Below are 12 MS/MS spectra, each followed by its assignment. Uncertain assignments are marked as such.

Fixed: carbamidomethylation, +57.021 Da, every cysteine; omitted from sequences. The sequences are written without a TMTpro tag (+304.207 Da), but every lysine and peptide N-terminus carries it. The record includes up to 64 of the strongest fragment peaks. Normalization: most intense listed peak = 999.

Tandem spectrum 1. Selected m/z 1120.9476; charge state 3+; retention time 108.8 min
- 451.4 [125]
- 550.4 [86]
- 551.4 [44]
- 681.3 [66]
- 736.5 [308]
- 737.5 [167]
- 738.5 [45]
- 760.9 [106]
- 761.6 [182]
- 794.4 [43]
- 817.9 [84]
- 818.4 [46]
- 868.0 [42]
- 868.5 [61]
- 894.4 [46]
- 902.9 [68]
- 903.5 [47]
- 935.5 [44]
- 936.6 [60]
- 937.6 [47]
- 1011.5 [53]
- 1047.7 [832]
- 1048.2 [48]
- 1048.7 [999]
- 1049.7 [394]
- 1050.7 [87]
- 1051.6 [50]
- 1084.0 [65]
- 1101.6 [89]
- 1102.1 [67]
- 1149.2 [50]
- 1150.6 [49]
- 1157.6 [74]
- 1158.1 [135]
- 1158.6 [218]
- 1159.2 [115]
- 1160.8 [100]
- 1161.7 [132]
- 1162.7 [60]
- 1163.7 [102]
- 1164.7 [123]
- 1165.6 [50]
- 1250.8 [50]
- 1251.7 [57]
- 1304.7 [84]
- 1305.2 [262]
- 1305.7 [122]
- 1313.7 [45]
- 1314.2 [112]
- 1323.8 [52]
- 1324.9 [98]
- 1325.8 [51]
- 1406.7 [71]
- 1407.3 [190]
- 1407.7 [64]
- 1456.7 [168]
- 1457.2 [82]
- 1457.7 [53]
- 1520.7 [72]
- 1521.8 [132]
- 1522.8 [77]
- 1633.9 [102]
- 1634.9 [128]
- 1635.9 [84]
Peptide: QINQFDLSGNVITSSEYLPTLWVK [confident, 99%]
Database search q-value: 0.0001
Peaks accounted for:
m/z 451.4: y1
m/z 550.4: y2
m/z 736.5: y3
m/z 737.5: y3 iso1
m/z 760.9: b11++
m/z 817.9: b12++
m/z 868.0: b13++
m/z 935.5: b5
m/z 1047.7: y6
m/z 1157.6: b18++
m/z 1160.8: y7
m/z 1163.7: b7
m/z 1250.8: b8
m/z 1323.8: y8
m/z 1520.7: b11
m/z 1633.9: b12
m/z 1634.9: b12 iso1

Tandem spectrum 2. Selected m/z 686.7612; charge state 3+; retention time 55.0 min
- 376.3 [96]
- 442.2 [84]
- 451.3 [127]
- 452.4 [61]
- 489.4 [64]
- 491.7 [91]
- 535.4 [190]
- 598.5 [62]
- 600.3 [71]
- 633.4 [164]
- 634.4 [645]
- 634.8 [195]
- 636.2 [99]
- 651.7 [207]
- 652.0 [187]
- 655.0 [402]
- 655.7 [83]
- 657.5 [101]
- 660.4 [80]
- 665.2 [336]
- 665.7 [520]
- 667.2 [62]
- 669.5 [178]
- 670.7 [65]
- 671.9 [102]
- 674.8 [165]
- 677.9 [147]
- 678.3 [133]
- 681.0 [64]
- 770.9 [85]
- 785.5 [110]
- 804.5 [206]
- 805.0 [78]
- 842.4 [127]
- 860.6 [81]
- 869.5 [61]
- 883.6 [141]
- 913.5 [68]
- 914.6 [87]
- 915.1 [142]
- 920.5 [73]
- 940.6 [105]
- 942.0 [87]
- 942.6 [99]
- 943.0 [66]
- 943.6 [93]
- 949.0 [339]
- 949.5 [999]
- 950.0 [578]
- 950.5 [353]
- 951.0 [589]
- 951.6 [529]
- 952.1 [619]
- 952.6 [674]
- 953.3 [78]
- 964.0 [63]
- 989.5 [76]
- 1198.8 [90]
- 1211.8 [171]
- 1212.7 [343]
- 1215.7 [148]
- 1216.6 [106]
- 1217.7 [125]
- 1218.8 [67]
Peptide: ALSQGVESVKK [probable, 90%]
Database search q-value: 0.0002 | Species: Homo sapiens
Peaks accounted for:
m/z 376.3: b1
m/z 451.3: y1
m/z 489.4: b2
m/z 535.4: y4++
m/z 600.3: y5++
m/z 677.9: y7++
m/z 681.0: prec-H2O+++
m/z 785.5: y9++
m/z 804.5: b10++
m/z 842.4: y10++ or b6-H2O
m/z 860.6: b6
m/z 883.6: y2
m/z 989.5: b7
m/z 1198.8: y5

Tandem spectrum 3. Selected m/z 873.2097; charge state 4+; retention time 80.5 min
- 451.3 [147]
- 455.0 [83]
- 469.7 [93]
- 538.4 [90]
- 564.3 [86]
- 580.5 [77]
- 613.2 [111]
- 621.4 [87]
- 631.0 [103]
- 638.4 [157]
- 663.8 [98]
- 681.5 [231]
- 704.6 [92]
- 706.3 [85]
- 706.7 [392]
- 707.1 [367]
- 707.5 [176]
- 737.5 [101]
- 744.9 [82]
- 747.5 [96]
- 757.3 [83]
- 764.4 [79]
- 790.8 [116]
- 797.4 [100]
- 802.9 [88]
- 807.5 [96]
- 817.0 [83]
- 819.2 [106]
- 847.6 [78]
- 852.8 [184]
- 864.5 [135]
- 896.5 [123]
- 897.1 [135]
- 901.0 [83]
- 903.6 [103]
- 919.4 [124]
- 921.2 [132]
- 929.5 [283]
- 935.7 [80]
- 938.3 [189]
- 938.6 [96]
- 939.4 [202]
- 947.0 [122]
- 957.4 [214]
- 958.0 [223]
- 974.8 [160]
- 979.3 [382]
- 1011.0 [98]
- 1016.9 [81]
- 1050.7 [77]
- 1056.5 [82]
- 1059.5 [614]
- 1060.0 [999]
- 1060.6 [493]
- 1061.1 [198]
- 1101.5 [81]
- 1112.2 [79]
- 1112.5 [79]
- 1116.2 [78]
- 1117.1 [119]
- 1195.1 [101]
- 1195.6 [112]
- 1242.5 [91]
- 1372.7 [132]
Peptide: GYIWNYGTLPQTWEDPHEKDK [confident, 99%]
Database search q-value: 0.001 | Species: Homo sapiens
Peaks accounted for:
m/z 451.3: y1
m/z 564.3: y4++
m/z 638.4: b3
m/z 681.5: y6++
m/z 706.7: y12+++
m/z 797.4: y15+++
m/z 896.5: y9++
m/z 947.0: y10++
m/z 1011.0: y11++
m/z 1050.7: y12-H2O++
m/z 1060.0: y12++
m/z 1101.5: b6
m/z 1116.2: y13++
m/z 1195.6: y15++
m/z 1242.5: b8-NH3
m/z 1372.7: b9

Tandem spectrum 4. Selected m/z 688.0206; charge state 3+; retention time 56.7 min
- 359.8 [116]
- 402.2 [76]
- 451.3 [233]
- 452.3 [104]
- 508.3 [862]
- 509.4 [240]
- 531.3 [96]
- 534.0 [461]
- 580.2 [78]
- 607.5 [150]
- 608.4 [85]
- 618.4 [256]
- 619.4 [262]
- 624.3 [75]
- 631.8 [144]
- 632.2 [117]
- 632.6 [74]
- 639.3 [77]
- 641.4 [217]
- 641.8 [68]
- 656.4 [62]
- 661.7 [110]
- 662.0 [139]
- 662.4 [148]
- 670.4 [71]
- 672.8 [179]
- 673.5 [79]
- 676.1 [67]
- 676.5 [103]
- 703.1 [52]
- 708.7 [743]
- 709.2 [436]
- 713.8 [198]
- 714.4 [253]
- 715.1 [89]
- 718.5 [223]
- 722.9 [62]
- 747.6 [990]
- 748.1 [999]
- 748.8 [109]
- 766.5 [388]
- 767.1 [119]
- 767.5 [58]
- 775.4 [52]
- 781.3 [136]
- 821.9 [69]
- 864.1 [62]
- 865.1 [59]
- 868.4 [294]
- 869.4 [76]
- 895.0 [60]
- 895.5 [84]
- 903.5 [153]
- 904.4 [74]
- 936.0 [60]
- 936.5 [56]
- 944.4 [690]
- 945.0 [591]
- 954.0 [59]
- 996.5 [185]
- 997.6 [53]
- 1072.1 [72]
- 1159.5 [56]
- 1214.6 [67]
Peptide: GSAVVGQYQSYSEQVR [probable, 90%]
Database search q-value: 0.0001 | Species: Homo sapiens
Peaks accounted for:
m/z 359.8: b5++
m/z 402.2: y3
m/z 531.3: y4
m/z 534.0: b8++
m/z 580.2: y9++
m/z 618.4: y5
m/z 619.4: b4
m/z 641.4: b10++
m/z 672.8: y11++
m/z 718.5: b5
m/z 766.5: b12++
m/z 775.4: b6
m/z 781.3: y6
m/z 868.4: y7
m/z 869.4: y7 iso1
m/z 895.0: b14++
m/z 903.5: b7
m/z 904.4: b7 iso1
m/z 944.4: b15++
m/z 996.5: y8
m/z 997.6: y8 iso1
m/z 1159.5: y9

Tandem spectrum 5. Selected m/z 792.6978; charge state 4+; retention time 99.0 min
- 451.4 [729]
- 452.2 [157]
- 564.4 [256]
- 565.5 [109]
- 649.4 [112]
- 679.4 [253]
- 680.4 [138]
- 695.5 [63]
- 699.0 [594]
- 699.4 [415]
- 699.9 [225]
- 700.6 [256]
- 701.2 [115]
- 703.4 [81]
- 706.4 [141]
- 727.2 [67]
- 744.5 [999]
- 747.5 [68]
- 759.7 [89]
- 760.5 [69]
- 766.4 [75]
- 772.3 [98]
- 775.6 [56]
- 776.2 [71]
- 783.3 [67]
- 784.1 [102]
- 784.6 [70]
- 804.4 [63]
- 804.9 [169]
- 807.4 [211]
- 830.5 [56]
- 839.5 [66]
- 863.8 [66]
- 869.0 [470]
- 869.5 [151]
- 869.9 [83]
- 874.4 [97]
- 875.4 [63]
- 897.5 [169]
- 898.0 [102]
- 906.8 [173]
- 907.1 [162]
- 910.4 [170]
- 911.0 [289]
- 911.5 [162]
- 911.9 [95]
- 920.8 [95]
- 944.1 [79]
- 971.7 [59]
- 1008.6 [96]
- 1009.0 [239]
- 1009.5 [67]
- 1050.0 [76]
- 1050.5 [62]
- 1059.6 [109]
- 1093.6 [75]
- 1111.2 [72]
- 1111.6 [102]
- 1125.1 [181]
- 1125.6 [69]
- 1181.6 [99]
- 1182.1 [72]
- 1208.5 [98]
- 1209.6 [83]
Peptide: VFGPTIVAHAVPNPDPVTMLQDIK [confident, 99%]
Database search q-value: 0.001 | Species: Homo sapiens
Peaks accounted for:
m/z 451.4: y1
m/z 452.2: y1 iso1
m/z 564.4: y2
m/z 565.5: y2 iso1
m/z 649.4: b10++
m/z 679.4: y3
m/z 680.4: y3 iso1
m/z 699.0: b11++
m/z 744.5: y18-H2O+++
m/z 747.5: b12++
m/z 804.9: b13++
m/z 807.4: y4
m/z 911.0: b15++
m/z 920.8: y5
m/z 971.7: y15++
m/z 1009.0: b17++
m/z 1050.0: b18-H2O++
m/z 1059.6: b18++
m/z 1125.1: y18++ or b19++
m/z 1181.6: y19++ or b20++

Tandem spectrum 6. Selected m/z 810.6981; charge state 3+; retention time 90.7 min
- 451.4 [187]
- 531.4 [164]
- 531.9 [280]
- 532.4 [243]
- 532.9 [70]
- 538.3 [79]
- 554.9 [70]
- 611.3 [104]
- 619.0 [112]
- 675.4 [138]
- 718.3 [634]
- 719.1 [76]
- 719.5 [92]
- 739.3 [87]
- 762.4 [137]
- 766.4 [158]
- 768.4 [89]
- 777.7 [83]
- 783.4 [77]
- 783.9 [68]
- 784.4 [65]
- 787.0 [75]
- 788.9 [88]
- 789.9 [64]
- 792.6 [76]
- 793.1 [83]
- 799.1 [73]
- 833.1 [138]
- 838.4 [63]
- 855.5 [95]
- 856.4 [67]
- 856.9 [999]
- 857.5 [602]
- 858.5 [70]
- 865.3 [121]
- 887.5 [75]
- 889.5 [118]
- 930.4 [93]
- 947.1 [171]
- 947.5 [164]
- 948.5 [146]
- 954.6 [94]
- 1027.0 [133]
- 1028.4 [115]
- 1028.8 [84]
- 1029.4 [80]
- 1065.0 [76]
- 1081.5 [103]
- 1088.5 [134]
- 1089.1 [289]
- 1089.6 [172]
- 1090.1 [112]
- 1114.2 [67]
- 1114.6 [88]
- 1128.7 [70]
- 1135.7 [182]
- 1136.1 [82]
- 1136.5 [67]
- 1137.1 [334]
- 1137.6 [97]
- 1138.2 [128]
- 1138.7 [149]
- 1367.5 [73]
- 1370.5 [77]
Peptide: TDLGAWLCDDNFPDDESR [possible, 60%]
Peaks accounted for:
m/z 718.3: y6
m/z 762.4: b5
m/z 783.4: b11++
m/z 856.9: b12++
m/z 865.3: y7
m/z 1128.7: b17++

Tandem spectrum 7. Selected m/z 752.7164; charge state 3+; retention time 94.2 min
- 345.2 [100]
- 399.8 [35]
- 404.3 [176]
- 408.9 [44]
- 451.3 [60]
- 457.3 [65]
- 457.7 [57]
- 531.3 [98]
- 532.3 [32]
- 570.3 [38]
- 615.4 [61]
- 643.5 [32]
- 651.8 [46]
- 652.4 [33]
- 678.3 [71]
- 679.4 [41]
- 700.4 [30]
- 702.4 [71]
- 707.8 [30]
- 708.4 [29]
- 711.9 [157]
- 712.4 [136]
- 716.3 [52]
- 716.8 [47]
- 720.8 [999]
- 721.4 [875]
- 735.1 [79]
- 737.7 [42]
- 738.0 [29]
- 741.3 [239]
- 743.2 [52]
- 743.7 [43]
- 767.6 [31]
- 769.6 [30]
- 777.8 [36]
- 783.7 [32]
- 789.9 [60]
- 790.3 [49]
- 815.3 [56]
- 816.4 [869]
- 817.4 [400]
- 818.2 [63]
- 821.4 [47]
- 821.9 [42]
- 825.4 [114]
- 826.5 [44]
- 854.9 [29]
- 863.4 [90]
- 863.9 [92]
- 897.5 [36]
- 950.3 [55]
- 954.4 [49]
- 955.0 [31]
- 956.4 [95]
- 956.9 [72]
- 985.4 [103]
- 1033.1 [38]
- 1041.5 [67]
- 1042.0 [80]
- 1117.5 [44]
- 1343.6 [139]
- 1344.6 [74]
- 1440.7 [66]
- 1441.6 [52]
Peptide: VPNSNPPEYEFFWGLR [confident, 99%]
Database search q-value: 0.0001 | Species: Homo sapiens
Peaks accounted for:
m/z 345.2: y3
m/z 404.3: b1
m/z 531.3: y4
m/z 532.3: y4 iso1
m/z 570.3: b8++
m/z 615.4: b3
m/z 651.8: b9++
m/z 678.3: y5
m/z 679.4: y5 iso1
m/z 702.4: b4
m/z 711.9: y11-H2O++
m/z 716.3: b10++
m/z 720.8: y11++
m/z 777.8: y12++
m/z 789.9: b11++
m/z 816.4: b5
m/z 817.4: b5 iso1
m/z 821.4: y13++
m/z 825.4: y6
m/z 826.5: y6 iso1
m/z 863.9: b12++
m/z 954.4: y7
m/z 956.4: b13++
m/z 985.4: b14++
m/z 1042.0: b15++
m/z 1117.5: y8
m/z 1343.6: y10
m/z 1344.6: y10 iso1
m/z 1440.7: y11
m/z 1441.6: y11 iso1

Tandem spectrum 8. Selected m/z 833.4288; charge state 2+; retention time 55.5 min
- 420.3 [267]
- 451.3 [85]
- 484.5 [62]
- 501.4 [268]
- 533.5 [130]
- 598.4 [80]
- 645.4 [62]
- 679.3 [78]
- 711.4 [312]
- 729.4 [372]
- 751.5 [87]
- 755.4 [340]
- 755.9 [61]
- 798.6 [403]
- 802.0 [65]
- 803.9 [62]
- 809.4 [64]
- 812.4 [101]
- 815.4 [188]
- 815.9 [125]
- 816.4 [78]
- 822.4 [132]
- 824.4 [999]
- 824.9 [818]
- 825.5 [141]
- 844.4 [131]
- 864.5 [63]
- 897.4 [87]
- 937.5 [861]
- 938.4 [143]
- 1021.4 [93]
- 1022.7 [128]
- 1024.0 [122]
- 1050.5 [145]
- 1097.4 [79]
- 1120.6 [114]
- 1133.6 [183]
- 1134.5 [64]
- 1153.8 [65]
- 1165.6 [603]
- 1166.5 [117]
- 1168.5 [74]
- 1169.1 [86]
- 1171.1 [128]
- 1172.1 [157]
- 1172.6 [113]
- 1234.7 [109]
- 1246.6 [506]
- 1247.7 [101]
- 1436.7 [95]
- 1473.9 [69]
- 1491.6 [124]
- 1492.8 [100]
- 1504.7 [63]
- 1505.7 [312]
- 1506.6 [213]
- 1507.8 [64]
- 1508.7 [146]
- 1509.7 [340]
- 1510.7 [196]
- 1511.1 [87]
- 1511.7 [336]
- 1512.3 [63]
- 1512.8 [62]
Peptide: DICEAQVNSLGR [confident, 99%]
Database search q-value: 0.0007 | Species: Bos taurus
Peaks accounted for:
m/z 420.3: b1
m/z 533.5: b2
m/z 645.4: y6
m/z 822.4: b4
m/z 824.4: prec-H2O++
m/z 844.4: y8
m/z 1021.4: b6
m/z 1120.6: b7
m/z 1133.6: y10
m/z 1134.5: y10 iso1
m/z 1234.7: b8
m/z 1246.6: y11
m/z 1247.7: y11 iso1
m/z 1473.9: b11-H2O
m/z 1491.6: b11
m/z 1492.8: b11 iso1

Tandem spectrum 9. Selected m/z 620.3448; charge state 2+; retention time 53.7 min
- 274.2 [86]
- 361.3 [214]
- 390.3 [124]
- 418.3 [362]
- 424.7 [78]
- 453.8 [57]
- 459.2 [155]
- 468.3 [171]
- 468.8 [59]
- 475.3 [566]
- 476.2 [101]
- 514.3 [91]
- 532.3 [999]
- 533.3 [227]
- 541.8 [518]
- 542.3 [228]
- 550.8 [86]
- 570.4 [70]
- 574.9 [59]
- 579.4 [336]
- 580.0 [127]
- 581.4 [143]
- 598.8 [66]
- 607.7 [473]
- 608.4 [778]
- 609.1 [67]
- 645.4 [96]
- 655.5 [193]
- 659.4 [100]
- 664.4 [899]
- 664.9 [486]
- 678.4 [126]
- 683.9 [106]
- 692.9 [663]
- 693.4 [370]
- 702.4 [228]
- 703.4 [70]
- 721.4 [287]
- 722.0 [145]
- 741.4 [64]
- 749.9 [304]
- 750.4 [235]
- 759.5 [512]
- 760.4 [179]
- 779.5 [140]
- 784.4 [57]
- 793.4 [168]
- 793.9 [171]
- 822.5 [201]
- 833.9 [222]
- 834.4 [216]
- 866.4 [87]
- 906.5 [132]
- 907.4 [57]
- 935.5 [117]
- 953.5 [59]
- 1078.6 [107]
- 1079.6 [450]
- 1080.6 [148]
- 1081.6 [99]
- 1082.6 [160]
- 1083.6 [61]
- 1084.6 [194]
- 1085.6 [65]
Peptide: LYPQVCR [likely, 80%]
Peaks accounted for:
m/z 390.3: a1
m/z 418.3: b1
m/z 581.4: b2
m/z 659.4: y5
m/z 678.4: b3
m/z 822.5: y6

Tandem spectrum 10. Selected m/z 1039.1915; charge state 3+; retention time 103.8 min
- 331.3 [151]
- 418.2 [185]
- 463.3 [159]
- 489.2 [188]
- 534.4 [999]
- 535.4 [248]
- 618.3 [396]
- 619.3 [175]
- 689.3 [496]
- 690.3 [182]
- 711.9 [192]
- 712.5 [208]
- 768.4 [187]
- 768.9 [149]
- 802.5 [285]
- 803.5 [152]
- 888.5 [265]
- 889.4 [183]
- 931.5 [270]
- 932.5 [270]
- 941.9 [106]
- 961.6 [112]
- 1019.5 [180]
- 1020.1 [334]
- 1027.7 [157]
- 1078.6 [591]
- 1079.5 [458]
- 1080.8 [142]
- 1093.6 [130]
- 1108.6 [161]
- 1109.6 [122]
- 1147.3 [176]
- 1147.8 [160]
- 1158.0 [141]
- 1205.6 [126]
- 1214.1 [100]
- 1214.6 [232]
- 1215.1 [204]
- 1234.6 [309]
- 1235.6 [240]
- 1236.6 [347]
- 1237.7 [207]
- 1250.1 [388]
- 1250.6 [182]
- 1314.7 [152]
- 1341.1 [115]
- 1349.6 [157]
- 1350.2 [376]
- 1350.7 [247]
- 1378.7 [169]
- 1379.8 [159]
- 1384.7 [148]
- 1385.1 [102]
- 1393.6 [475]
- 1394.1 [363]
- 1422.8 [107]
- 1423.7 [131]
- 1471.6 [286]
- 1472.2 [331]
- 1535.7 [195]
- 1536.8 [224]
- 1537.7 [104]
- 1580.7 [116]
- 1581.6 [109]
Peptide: SAAPGSLGYQWLSDGSGVFEIAEASGVR [confident, 99%]
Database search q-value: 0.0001 | Species: Homo sapiens
Peaks accounted for:
m/z 331.3: y3
m/z 418.2: y4
m/z 463.3: b2
m/z 489.2: y5
m/z 534.4: b3
m/z 535.4: b3 iso1
m/z 618.3: y6
m/z 619.3: y6 iso1
m/z 689.3: y7
m/z 690.3: y7 iso1
m/z 802.5: y8
m/z 803.5: y8 iso1
m/z 888.5: b7
m/z 889.4: b7 iso1
m/z 931.5: y9
m/z 1019.5: b18++
m/z 1078.6: y10
m/z 1079.5: y10 iso1
m/z 1108.6: b9
m/z 1109.6: b9 iso1
m/z 1158.0: b20++
m/z 1214.1: b21++
m/z 1215.1: y23++
m/z 1234.6: y12
m/z 1235.6: y12 iso1
m/z 1236.6: b10
m/z 1237.7: b10 iso1
m/z 1250.1: b22++
m/z 1349.6: b24++
m/z 1378.7: y14
m/z 1379.8: y14 iso1
m/z 1393.6: b25++
m/z 1422.8: b11
m/z 1535.7: b12
m/z 1536.8: b12 iso1
m/z 1580.7: y16
m/z 1581.6: y16 iso1

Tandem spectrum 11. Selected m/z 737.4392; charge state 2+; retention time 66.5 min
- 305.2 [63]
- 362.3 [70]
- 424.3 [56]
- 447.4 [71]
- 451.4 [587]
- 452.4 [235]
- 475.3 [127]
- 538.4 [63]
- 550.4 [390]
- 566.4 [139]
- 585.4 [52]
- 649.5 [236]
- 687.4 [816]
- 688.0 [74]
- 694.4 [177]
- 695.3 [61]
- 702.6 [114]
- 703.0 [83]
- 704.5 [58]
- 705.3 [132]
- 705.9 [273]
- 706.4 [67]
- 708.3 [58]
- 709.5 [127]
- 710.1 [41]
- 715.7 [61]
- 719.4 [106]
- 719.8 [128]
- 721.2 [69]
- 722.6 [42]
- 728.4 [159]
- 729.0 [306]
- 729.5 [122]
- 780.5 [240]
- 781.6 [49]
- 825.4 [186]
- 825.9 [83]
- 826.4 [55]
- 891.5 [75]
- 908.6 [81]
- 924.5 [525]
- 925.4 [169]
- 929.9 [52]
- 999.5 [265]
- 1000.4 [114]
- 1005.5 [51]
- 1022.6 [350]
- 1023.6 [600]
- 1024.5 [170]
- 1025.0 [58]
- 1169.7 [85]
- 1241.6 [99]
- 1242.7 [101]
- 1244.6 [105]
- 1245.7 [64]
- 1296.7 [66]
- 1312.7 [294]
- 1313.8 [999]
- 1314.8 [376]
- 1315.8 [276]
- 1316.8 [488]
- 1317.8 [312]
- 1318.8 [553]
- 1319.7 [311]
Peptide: FNQMVVK [confident, 99%]
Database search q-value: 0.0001 | Species: Homo sapiens
Peaks accounted for:
m/z 424.3: a1
m/z 451.4: y1
m/z 538.4: a2
m/z 550.4: y2
m/z 566.4: b2
m/z 649.5: y3
m/z 694.4: b3
m/z 695.3: b3 iso1
m/z 728.4: prec-H2O++
m/z 780.5: y4
m/z 781.6: y4 iso1
m/z 825.4: b4
m/z 891.5: y5-NH3
m/z 908.6: y5
m/z 924.5: b5
m/z 925.4: b5 iso1
m/z 1022.6: y6
m/z 1023.6: b6
m/z 1024.5: b6 iso1

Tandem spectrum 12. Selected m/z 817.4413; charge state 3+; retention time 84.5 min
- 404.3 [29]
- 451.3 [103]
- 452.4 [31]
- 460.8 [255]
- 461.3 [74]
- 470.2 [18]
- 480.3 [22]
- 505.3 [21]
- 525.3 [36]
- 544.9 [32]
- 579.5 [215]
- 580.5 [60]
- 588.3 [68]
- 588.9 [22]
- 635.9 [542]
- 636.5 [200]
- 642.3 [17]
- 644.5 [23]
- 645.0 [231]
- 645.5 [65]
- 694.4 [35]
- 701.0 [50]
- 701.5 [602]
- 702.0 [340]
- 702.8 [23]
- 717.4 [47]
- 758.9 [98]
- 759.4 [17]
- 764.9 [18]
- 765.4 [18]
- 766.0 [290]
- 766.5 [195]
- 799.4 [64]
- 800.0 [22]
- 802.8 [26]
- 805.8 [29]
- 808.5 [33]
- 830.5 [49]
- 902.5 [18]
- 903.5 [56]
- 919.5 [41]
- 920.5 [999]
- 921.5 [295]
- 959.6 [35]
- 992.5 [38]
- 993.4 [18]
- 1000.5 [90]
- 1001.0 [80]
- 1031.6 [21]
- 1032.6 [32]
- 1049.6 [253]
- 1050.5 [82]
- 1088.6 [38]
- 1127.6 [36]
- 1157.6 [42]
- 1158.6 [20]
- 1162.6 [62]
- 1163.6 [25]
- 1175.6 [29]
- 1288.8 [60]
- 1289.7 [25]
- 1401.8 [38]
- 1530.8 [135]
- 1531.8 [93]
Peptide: VTPDIEESLLEPENEK [confident, 99%]
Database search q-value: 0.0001 | Species: Homo sapiens
Peaks accounted for:
m/z 404.3: b1
m/z 451.3: y1
m/z 452.4: y1 iso1
m/z 460.8: y5++
m/z 505.3: b2
m/z 525.3: y6++
m/z 579.5: b8-H2O++
m/z 588.3: b8++
m/z 635.9: b9-H2O++
m/z 645.0: b9++
m/z 694.4: y3
m/z 701.5: b10++
m/z 717.4: b4
m/z 766.0: b11++
m/z 830.5: b5
m/z 903.5: y5-NH3
m/z 920.5: y5
m/z 921.5: y5 iso1
m/z 959.6: b6
m/z 1000.5: b15++
m/z 1031.6: y6-H2O
m/z 1032.6: y6-NH3
m/z 1049.6: y6
m/z 1050.5: y6 iso1
m/z 1088.6: b7
m/z 1157.6: b8-H2O
m/z 1158.6: b8-H2O iso1
m/z 1162.6: y7
m/z 1163.6: y7 iso1
m/z 1175.6: b8
m/z 1288.8: b9
m/z 1289.7: b9 iso1
m/z 1401.8: b10
m/z 1530.8: b11
m/z 1531.8: b11 iso1

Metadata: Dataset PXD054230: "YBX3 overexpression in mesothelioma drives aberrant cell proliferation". Source organism: Homo sapiens. Sample details: material: cultured cells; mixed conditions: mesothelioma patient-derived cell lines 7T, 8T, 13T and healthy primary control cells. Protease: trypsin. MS instrument: Orbitrap Fusion Lumos | fragmentation: CID. MS2 resolution: low (0.5 m/z tolerance).